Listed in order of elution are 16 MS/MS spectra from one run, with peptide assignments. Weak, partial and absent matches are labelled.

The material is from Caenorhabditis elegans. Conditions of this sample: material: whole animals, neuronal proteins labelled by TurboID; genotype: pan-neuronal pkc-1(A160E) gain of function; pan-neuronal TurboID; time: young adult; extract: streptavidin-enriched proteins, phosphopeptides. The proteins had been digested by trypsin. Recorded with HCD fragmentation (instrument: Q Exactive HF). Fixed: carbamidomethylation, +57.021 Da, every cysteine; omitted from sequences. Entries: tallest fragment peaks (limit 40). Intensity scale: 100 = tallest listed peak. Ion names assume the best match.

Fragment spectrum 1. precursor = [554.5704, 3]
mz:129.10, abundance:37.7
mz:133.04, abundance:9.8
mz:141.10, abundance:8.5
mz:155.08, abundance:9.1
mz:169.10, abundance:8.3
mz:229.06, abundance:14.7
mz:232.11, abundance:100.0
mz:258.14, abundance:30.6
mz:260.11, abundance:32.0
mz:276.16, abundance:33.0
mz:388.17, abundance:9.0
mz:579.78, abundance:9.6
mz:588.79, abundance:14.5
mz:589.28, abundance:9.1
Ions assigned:
m/z 129.10: y1-H2O
m/z 133.04: a1
m/z 155.08: int(PG)
m/z 232.11: a2
m/z 258.14: y2-H2O
m/z 260.11: b2
m/z 276.16: y2
m/z 388.17: b3
m/z 588.79: y11-H3PO4++
Potential peptides:
* CVQPGEHAS(+79.97)PKDEK (0.60)
* something unlisted (0.40)

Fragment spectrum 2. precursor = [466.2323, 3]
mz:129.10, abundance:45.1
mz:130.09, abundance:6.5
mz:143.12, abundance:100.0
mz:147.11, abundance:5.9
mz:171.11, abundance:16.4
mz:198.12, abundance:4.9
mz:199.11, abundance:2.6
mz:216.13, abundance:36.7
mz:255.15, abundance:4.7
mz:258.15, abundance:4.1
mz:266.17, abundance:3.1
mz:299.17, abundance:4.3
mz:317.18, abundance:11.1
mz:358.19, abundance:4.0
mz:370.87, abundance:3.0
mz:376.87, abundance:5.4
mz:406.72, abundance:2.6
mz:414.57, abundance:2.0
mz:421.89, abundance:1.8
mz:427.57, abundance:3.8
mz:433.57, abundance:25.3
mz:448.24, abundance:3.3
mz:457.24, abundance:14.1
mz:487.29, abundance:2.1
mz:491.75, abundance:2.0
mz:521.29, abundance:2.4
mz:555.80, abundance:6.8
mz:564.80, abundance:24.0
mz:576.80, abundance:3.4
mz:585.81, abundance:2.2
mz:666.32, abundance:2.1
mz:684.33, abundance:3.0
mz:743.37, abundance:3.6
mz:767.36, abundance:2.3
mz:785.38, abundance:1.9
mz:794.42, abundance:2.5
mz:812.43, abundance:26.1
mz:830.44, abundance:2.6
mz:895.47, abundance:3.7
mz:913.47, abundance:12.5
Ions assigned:
m/z 129.10: y1-H2O
m/z 130.09: y1-NH3
m/z 143.12: a2
m/z 147.11: y1
m/z 171.11: b2
m/z 198.12: int(SK-H2O)
m/z 199.11: int(TP)
m/z 216.13: int(SK)
m/z 258.15: b3
m/z 266.17: y4++
m/z 299.17: int(SKT-H2O)
m/z 317.18: int(SKT)
m/z 406.72: y7-H3PO4++
m/z 433.57: p-H3PO4+++
m/z 457.24: y8-H3PO4++
m/z 487.29: b5
m/z 521.29: y9-H3PO4++
m/z 564.80: y10-H3PO4++
m/z 576.80: b11-H3PO4++
m/z 812.43: y7-H3PO4
m/z 913.47: y8-H3PO4
Potential peptides:
* GISKTPS(+79.97)DRVEK (0.98)

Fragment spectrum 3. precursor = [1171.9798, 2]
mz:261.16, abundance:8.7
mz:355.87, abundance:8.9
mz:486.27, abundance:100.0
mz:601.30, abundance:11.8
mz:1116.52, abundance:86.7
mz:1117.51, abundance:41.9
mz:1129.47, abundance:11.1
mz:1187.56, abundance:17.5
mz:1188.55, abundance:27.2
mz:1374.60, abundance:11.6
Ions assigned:
m/z 261.16: y2
m/z 486.27: y4
m/z 601.30: y5
m/z 1116.52: y10
m/z 1129.47: b12-H3PO4
m/z 1187.56: y11
Potential peptides:
* VATTAEDS(+79.97)DGEAPTSTEDPQNK (0.30)
* VATT(+79.97)AEDSDGEAPTSTEDPQNK (0.15)
* VAT(+79.97)TAEDSDGEAPTSTEDPQNK (0.15)
* something unlisted (0.40)
Positional isomers that this scan does not fully resolve.

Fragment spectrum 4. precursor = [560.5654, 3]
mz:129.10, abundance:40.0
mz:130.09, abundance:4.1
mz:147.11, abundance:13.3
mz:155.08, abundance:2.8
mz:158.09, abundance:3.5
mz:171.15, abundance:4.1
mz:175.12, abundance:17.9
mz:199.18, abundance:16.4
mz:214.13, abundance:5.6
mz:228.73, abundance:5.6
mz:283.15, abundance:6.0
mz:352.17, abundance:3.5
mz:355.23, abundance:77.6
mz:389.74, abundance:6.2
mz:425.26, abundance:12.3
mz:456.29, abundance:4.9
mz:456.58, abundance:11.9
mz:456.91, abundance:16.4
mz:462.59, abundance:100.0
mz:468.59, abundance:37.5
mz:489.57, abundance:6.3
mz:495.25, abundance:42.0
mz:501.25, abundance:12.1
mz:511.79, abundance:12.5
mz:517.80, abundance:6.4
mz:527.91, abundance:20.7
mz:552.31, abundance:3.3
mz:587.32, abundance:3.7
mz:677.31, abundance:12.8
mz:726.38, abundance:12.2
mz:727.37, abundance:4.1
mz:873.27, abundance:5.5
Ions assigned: -
Potential peptides: no confident match

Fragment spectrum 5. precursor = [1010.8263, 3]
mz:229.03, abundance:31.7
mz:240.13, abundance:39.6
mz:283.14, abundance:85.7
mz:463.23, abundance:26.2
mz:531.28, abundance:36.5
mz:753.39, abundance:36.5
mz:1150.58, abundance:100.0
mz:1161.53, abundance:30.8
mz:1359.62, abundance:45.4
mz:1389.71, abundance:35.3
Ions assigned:
m/z 240.13: int(AAP)
m/z 283.14: int(APN)
m/z 531.28: b12-H2O++
m/z 753.39: b8
m/z 1150.58: b13
m/z 1161.53: y10
m/z 1359.62: y12
m/z 1389.71: b16
Potential peptides:
* KAQDAAPAPASAAPAAPNAPTPTAQQQPS(+79.97)PK (0.55)
* something unlisted (0.45)

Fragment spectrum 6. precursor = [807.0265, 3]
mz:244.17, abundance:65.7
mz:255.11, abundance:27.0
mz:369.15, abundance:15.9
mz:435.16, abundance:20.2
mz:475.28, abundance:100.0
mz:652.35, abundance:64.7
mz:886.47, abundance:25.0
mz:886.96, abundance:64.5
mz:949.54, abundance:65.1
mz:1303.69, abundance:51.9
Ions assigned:
m/z 244.17: y2
m/z 255.11: b3-H3PO4
m/z 369.15: b4-H3PO4
m/z 475.28: y9++
m/z 652.35: y13++
m/z 886.47: y17++
m/z 949.54: y9
m/z 1303.69: y13
Potential peptides:
* S(+79.97)ANNT(+79.97)PELEPGAEPPQKSPAPK (0.90)

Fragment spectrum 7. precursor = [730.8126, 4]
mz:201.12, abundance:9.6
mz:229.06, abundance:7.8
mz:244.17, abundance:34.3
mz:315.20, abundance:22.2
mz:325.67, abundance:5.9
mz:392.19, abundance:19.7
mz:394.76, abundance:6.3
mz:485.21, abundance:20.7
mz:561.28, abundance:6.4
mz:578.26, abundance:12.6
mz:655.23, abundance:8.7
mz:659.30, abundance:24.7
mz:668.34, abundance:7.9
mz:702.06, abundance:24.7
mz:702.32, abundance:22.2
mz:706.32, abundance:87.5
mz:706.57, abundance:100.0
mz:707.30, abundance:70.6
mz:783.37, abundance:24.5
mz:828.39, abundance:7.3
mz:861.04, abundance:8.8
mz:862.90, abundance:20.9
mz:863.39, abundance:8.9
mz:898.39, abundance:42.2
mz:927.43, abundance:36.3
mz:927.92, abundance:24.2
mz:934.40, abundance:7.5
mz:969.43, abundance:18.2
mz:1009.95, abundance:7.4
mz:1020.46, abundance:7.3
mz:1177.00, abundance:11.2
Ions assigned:
m/z 244.17: y2
m/z 315.20: y3
m/z 325.67: y6-H2O++
m/z 392.19: y7++
m/z 485.21: y9++
m/z 578.26: b4
m/z 659.30: b10++
m/z 668.34: y6
m/z 706.32: p-H3PO4++++
m/z 706.57: p-H3PO4++++ isotope
m/z 707.30: b5
m/z 783.37: y7
m/z 828.39: b14++
m/z 862.90: b15-H3PO4++
m/z 898.39: y8
m/z 969.43: y9
m/z 1009.95: y19-H3PO4++
m/z 1020.46: b18-H3PO4++
Potential peptides:
* ERYEEPEEVRPPSGS(+79.97)EADDESHAPK (0.80)
* ERYEEPEEVRPPS(+79.97)GSEADDESHAPK (0.20)
Positional isomers that this scan does not fully resolve.

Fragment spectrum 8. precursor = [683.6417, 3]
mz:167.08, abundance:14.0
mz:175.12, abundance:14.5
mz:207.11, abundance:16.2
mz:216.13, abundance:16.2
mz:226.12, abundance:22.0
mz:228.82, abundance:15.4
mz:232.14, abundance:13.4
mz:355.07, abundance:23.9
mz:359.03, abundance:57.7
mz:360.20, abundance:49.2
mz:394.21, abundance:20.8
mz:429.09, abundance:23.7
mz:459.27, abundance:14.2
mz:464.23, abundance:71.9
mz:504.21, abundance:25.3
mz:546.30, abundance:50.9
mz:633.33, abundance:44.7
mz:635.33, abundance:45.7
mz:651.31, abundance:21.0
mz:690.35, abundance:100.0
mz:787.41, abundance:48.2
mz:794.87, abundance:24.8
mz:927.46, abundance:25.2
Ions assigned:
m/z 175.12: y1
m/z 207.11: a2
m/z 216.13: int(SK)
m/z 226.12: int(PQ)
m/z 232.14: y2
m/z 360.20: y4
m/z 394.21: y9++
m/z 459.27: y5
m/z 464.23: y11-H3PO4++
m/z 504.21: int(PQYD)
m/z 546.30: y6
m/z 633.33: y7
m/z 690.35: y8
m/z 787.41: y9
m/z 794.87: y17-H3PO4++
m/z 927.46: y11-H3PO4
Potential peptides:
* FSKPQYDSAAS(+79.97)PGSSVAGGR (0.85)
* FSKPQYDS(+79.97)AASPGSSVAGGR (0.10)
Positional isomers that this scan does not fully resolve.

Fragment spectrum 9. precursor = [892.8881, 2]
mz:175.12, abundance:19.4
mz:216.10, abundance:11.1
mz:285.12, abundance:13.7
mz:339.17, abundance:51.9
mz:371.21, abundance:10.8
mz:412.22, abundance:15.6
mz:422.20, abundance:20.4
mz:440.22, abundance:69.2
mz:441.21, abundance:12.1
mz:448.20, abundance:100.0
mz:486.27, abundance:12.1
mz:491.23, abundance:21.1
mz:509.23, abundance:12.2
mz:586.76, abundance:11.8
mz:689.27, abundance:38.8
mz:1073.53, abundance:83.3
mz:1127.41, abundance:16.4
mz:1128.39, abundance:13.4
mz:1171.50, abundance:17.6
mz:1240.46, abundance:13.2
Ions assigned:
m/z 175.12: y1
m/z 216.10: int(NT)
m/z 339.17: b3
m/z 412.22: a4
m/z 422.20: b4-H2O
m/z 440.22: b4
m/z 486.27: y4-H3PO4
m/z 509.23: b5-H2O
m/z 1073.53: y10-H3PO4
m/z 1171.50: y10
Potential peptides:
* (-17.03)-QLNTSSPSTSSQS(+79.97)LER (0.50)
* (-17.03)-QLNTSSPSTSS(+79.97)QSLER (0.15)
* (-17.03)-QLNTSSPSTS(+79.97)SQSLER (0.10)
* (-17.03)-QLNTSSPS(+79.97)TSSQSLER (0.05)
* something unlisted (0.20)
Positional isomers that this scan does not fully resolve.

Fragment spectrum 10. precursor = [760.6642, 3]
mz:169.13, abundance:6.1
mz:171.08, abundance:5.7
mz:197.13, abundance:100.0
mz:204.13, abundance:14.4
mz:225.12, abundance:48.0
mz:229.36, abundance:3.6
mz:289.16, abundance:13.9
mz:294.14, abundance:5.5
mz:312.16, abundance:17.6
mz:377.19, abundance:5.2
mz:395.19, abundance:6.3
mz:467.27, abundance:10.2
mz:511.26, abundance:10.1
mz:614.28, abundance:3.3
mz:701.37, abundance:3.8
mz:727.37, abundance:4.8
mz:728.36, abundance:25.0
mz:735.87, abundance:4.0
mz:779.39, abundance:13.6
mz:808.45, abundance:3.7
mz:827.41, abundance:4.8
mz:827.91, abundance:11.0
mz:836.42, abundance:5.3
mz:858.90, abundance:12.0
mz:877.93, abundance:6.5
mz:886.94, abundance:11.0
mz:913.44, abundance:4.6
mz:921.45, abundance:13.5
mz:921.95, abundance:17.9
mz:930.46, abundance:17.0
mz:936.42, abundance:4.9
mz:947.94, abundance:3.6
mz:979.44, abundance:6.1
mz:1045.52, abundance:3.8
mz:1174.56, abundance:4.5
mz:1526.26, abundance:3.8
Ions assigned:
m/z 204.13: y2
m/z 225.12: b2-H3PO4
m/z 312.16: b3-H3PO4
m/z 614.28: b6-H3PO4
m/z 701.37: y12++
m/z 735.87: y13-H3PO4++
m/z 779.39: y14-H3PO4++
m/z 836.42: y15-H3PO4++
m/z 886.94: y16-H3PO4++
m/z 930.46: y17-H3PO4++
m/z 979.44: y17++
m/z 1045.52: y9
m/z 1174.56: y10
Potential peptides:
* (+42.01)-S(+79.97)LSTNSS(+79.97)VKEDEAQRIEGK (0.95)

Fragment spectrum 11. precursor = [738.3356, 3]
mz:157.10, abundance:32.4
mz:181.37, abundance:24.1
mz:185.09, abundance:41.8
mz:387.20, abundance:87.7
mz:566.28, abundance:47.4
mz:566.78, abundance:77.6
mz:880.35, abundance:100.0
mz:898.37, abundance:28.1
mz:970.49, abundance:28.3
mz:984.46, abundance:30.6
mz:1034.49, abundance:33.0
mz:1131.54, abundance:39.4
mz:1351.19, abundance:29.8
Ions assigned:
m/z 157.10: int(PS-CO)
m/z 185.09: int(PS)
m/z 387.20: y3
m/z 566.28: y11++
m/z 880.35: b8-H2O
m/z 898.37: b8
m/z 970.49: y10-CH4SO
m/z 984.46: b10-H3PO4
m/z 1034.49: y10
m/z 1131.54: y11
Potential peptides:
* SARSS(+79.97)LDTPSPSGGSLM(+15.99)VPDR (0.20)
* SARS(+79.97)SLDTPSPSGGSLM(+15.99)VPDR (0.15)
* S(+79.97)ARSSLDTPSPSGGSLM(+15.99)VPDR (0.15)
* SARSSLDT(+79.97)PSPSGGSLM(+15.99)VPDR (0.10)
* something unlisted (0.40)
Positional isomers that this scan does not fully resolve.

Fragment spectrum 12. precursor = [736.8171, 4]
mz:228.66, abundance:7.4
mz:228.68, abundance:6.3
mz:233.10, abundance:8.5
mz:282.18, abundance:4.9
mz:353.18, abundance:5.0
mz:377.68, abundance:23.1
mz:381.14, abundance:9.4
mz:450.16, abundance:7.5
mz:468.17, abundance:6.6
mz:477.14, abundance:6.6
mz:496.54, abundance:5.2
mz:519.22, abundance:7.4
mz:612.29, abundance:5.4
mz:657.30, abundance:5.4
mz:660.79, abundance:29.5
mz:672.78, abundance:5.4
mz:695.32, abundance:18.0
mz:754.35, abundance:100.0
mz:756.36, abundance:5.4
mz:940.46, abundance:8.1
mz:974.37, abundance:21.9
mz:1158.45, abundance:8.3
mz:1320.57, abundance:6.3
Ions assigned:
m/z 233.10: a2
m/z 282.18: int(PAL)
m/z 353.18: int(PSPA)
m/z 377.68: y6++
m/z 477.14: int(PS(+79.97)PD)
m/z 496.54: y13+++
m/z 612.29: y11++
m/z 657.30: y5
m/z 672.78: b12++
m/z 695.32: y13-H3PO4++
m/z 754.35: y6
m/z 940.46: y8
m/z 974.37: b8-H2O
m/z 1158.45: b10-H2O
Potential peptides:
* EMSYQHSEPSPALPS(+79.97)PDASVPSEHER (0.60)
* something unlisted (0.40)

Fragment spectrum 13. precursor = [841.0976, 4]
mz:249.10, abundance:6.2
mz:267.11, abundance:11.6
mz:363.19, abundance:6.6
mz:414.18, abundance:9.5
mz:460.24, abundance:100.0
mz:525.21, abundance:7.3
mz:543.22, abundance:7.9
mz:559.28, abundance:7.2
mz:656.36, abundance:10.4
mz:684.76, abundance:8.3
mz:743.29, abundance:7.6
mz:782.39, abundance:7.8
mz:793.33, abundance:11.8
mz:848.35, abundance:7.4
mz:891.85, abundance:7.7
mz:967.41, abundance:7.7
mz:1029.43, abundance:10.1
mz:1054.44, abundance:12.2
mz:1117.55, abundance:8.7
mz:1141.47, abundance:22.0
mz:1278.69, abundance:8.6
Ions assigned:
m/z 249.10: b2-H2O
m/z 267.11: b2
m/z 363.19: y3
m/z 414.18: b3
m/z 460.24: y4
m/z 525.21: b4-H2O
m/z 543.22: b4
m/z 656.36: y6
m/z 684.76: b11-H2O++
m/z 743.29: b12++
m/z 782.39: y8-H3PO4
m/z 848.35: b14-H2O++
m/z 891.85: b15-H2O++
m/z 967.41: y9
m/z 1029.43: b17++
m/z 1054.44: y10
m/z 1141.47: y11
Potential peptides:
* EHFEPEDDHSYVVESQEYSSSGS(+79.97)PVPSEK (0.80)
* EHFEPEDDHSYVVESQEYSSS(+79.97)GSPVPSEK (0.05)
Positional isomers that this scan does not fully resolve.

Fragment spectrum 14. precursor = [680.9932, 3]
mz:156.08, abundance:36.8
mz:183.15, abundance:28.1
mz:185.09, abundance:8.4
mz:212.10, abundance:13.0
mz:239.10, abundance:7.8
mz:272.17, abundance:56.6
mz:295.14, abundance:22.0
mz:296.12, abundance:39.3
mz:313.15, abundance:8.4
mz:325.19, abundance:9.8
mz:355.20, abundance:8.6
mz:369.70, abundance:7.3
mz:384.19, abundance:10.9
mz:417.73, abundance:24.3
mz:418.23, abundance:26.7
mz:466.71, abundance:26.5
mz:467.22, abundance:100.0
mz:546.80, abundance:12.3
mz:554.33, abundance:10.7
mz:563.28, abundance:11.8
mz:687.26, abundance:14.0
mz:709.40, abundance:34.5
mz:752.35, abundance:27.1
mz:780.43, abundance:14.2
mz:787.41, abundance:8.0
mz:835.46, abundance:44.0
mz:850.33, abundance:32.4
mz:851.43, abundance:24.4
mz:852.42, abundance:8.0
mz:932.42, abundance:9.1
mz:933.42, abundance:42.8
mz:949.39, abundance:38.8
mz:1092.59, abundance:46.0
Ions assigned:
m/z 156.08: y1
m/z 295.14: int(PSQ-H2O)
m/z 313.15: int(PSQ)
m/z 325.19: int(PNI)
m/z 355.20: y6++
m/z 384.19: int(PSQA)
m/z 546.80: y10++
m/z 554.33: int(PNITK)
m/z 687.26: b5
m/z 709.40: y6
m/z 752.35: b6-H3PO4
m/z 780.43: y7
m/z 850.33: b6
m/z 949.39: b7
m/z 1092.59: y10
Potential peptides:
* KLS(+79.97)M(+15.99)MYVPSQAPNITKH (0.60)
* KLS(+79.97)MM(+15.99)YVPSQAPNITKH (0.30)
Positional isomers that this scan does not fully resolve.

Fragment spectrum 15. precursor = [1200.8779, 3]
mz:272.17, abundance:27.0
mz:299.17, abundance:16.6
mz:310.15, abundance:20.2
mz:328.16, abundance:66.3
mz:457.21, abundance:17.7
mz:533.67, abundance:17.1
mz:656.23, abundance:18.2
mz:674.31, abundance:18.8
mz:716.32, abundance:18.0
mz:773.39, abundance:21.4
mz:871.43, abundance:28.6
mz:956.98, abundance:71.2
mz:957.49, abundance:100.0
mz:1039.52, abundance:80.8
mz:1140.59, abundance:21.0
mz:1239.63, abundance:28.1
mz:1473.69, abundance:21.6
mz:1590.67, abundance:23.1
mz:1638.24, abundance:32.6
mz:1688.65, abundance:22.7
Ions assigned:
m/z 299.17: b3-H3PO4
m/z 310.15: y3-H2O
m/z 328.16: y3
m/z 457.21: y4
m/z 656.23: b6
m/z 716.32: b8-H3PO4
m/z 871.43: y8
m/z 956.98: y18++
m/z 957.49: y18++ isotope
m/z 1039.52: y10
m/z 1239.63: y12
m/z 1590.67: b17-H3PO4
m/z 1688.65: b17
Potential peptides:
* TKS(+79.97)GSDASSNAGDISTEPPHQDVVTPAPAFVEHTA (0.35)
* T(+79.97)KSGSDASSNAGDISTEPPHQDVVTPAPAFVEHTA (0.25)
* TKSGS(+79.97)DASSNAGDISTEPPHQDVVTPAPAFVEHTA (0.15)
* TKSGSDAS(+79.97)SNAGDISTEPPHQDVVTPAPAFVEHTA (0.05)
* something unlisted (0.20)
Positional isomers that this scan does not fully resolve.

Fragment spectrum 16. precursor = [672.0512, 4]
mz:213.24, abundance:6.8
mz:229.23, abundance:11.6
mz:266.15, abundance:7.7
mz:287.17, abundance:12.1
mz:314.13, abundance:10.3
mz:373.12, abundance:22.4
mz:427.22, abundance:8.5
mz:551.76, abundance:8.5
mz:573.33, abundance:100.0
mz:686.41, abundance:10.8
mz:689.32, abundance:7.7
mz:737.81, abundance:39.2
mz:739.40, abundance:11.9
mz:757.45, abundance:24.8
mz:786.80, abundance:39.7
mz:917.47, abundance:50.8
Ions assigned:
m/z 287.17: y5++
m/z 314.13: int(PES)
m/z 373.12: int(PCD)
m/z 427.22: int(IPES)
m/z 551.76: b10-H3PO4++
m/z 573.33: y5
m/z 686.41: y6
m/z 737.81: b13-H3PO4++
m/z 757.45: y7
m/z 786.80: b13++
m/z 917.47: y8
Potential peptides:
* NKGEART(+79.97)PVS(+79.97)PCDPVCAIPESIK (0.90)